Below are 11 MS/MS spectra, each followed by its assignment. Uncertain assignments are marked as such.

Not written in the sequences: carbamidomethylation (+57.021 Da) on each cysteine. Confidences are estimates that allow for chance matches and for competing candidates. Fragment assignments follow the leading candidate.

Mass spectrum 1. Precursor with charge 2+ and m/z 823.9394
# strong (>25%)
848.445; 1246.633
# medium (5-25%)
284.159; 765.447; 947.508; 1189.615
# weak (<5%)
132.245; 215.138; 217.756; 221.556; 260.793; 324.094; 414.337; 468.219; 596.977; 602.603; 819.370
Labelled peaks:
848.445  y(8)
1246.633  y(13)
947.508  y(9)
284.159  b(3)-H2O
1189.615  y(12)
215.138  b(2)
Rank 1: LTSVGGNAVPTTSSISR - 0.90
Modified residues: none
Molecular formula: C68H119N21O26

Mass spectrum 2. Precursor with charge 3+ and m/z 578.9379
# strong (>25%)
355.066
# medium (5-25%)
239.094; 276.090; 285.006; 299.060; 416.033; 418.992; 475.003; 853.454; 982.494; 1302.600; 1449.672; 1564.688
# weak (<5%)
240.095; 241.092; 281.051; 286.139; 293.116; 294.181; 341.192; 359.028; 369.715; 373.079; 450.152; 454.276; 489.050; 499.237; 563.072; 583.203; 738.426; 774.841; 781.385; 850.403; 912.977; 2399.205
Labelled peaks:
1564.688  y(14)
1302.600  y(12)
1449.672  y(13)
286.139  b(3)
Rank 1: IGDFNYSISAN(deam)GAYNK - 0.20; or IGDFNYSISANGAYN(deam)K - 0.05

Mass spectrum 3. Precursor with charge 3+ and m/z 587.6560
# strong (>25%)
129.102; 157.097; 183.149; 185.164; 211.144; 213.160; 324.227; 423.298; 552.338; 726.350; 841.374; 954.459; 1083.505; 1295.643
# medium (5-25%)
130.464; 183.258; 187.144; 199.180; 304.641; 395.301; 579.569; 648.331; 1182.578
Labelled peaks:
183.149  PI-CO internal
211.144  PI internal
129.102  a(2)
324.227  PIL internal
157.097  b(2)
1083.505  y(10)
841.374  y(8)
185.164  LV-CO internal
1295.643  y(12)
954.459  y(9)
423.298  VPIL internal
726.350  y(7)
213.160  LV internal
552.338  PILVE internal
1182.578  y(11)
648.331  y(12)++
Rank 1: GVVPILVELDGDVNGHK - 0.90
Modified residues: none
Molecular formula: C78H129N21O25

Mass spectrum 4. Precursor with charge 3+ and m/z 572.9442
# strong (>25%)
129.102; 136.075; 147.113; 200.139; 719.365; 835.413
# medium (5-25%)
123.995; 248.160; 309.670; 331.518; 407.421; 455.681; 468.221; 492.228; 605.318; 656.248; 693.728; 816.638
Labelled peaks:
136.075  imm. Y
129.102  y(1)-H2O
835.413  b(9)
719.365  y(6)
147.113  y(1)
492.228  y(4)
605.318  y(5)
248.160  y(2)
Rank 1: IVHAAGNDGYNIDETK - 0.90
Modified residues: none
Molecular formula: C73H113N21O27

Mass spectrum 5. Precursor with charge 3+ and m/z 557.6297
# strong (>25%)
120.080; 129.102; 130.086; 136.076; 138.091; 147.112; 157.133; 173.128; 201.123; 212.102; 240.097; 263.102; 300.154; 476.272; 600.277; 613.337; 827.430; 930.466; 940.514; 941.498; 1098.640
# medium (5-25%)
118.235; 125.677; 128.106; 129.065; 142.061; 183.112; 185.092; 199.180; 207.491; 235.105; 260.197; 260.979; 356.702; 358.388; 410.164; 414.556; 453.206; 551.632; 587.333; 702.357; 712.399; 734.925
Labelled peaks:
129.102  y(1)-H2O
147.112  y(1)
120.080  imm. F
240.097  b(2)-NH3
600.277  b(5)-H2O
476.272  y(4)
827.430  y(7)
130.086  y(1)-NH3
613.337  y(5)
940.514  y(8)
712.399  y(6)
551.632  p-H2O+++
453.206  b(4)-H2O
356.702  y(6)++
260.197  y(2)
Rank 1: QQVDFLLDVHN(deam)TIK - 0.95
Modified residues: deamidation on N11
Molecular formula: C75H119N19O24

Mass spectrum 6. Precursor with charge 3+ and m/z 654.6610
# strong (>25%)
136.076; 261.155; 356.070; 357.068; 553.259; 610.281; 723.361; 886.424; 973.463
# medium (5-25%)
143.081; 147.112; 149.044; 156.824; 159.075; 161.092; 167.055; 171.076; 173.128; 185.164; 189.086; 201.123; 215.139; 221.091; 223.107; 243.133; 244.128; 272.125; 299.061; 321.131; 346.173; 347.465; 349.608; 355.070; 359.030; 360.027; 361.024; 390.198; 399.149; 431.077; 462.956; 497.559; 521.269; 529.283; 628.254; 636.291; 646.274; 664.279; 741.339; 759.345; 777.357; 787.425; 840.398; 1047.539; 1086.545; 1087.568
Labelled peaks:
610.281  y(5)
136.076  imm. Y
723.361  y(6)
973.463  y(8)
886.424  y(7)
261.155  y(2)
553.259  y(4)
189.086  b(2)
759.345  b(8)-H2O
1086.545  y(9)
147.112  y(1)
171.076  b(2)-H2O
215.139  EI-CO internal
390.198  y(3)
646.274  b(7)-H2O
777.357  b(8)
221.091  GY internal
243.133  EI internal
664.279  b(7)
173.128  IS-CO internal
272.125  b(3)-H2O
161.092  a(2)
201.123  IS internal
244.128  y(2)-NH3
159.075  TG internal
Rank 1: STTSTGEIVISYLGYENK - 0.99
Modified residues: none
Molecular formula: C86H136N20O32

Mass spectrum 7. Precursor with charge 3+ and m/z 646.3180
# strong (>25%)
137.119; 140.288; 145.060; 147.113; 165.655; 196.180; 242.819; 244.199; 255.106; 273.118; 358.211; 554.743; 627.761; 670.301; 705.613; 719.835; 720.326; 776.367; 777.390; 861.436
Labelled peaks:
670.301  y(11)++
719.835  y(12)++
720.326  y(6)
776.367  y(13)++
273.118  b(4)
861.436  y(15)++
147.113  y(1)
145.060  b(2)
255.106  b(4)-H2O
Rank 1: SGAGIIVFNDKN(deam)GYHSEK - 0.85; or SGAGIIVFN(deam)DKNGYHSEK - 0.05
Modified residues: deamidation on N12
Molecular formula: C85H129N23O29

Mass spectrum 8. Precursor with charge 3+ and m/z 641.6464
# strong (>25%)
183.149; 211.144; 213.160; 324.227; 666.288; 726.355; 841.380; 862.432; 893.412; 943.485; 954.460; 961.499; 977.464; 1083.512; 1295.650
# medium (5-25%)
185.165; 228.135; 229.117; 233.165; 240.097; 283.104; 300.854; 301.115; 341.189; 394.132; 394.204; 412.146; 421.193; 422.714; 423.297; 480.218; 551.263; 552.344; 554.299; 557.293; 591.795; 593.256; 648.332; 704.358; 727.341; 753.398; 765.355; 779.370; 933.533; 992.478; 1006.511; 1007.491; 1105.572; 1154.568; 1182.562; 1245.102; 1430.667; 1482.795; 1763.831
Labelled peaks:
841.380  y(7)
954.460  y(8)
726.355  y(6)
1007.491  y(9)-H2O
421.193  y(7)++
Rank 1: YTSIFDGIALDSYEVTK as its M+1 isotope - 0.80

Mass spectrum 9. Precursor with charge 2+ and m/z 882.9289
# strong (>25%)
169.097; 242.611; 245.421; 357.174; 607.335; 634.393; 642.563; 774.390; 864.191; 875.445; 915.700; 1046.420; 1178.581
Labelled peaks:
1178.581  y(12)
875.445  y(9)
774.390  y(8)
169.097  b(2)
357.174  b(4)
Rank 1: PASTTETTTTPAETAASK - 0.90
Modified residues: none
Molecular formula: C72H121N19O32

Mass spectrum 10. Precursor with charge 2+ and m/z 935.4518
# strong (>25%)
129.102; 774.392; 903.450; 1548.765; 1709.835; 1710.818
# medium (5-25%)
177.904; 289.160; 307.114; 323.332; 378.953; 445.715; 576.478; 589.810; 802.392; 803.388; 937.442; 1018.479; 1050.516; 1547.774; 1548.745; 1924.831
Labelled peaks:
937.442  y(8)
289.160  y(2)
Rank 1: GNFN(deam)KGRTGASQQFSNR - 0.25; or GN(deam)FNKGRTGASQQFSNR - 0.25

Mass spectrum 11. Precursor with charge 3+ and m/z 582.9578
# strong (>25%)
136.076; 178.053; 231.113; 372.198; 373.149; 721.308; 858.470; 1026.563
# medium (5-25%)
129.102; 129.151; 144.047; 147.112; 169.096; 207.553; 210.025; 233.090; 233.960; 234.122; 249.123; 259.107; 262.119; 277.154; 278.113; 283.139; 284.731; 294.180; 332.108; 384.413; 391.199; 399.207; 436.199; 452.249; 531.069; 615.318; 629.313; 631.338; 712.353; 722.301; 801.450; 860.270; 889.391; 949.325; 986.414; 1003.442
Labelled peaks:
858.470  y(8)
721.308  b(5)
372.198  b(3)
1026.563  y(10)
1003.442  b(9)
889.391  b(7)
147.112  y(1)
631.338  y(5)
436.199  b(7)-H2O++
129.102  y(1)-H2O
283.139  PAGG internal
801.450  y(7)
986.414  b(9)-NH3
169.096  PA internal
Rank 1: TNRW(diox)MPAGGIEQNIK - 0.50; or TNRWM(diox)PAGGIEQNIK - 0.40

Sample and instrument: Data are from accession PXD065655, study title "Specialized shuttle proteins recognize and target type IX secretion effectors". Material from Flavobacterium johnsoniae was analysed. The proteins were cleaved with trypsin. Acquired on Q Exactive Plus. These are deconvoluted peaks, so an ion of higher charge, the precursor included, can appear at its 1+ m/z.